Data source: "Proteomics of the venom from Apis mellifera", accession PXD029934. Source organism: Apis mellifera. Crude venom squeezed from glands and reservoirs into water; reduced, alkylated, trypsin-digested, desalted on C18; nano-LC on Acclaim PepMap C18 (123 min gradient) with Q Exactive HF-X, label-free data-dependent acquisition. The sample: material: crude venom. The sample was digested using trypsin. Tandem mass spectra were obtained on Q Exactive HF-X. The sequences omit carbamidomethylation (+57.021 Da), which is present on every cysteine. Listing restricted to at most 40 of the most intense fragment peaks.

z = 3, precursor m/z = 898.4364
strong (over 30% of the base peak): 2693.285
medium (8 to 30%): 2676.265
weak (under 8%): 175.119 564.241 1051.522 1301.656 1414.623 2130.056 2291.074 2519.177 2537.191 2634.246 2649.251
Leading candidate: RYEDNIFLPEDCLLFTIELDR and a sodium ion in place of a proton (+21.982 Da), position not fixed by the fragments
Match confidence: 0.40
Other contenders: none of these [0.60]
Measured neutral mass: 2692.287 Da
What each peak is:
  175.119 y1 +R
  2130.056 y17
  2537.191 y20 +YED
  564.241 b4
  1051.522 b8
  1414.623 b11 +PED(na)
  2291.074 b18
  2519.177 b20 +LD
  2693.285 precursor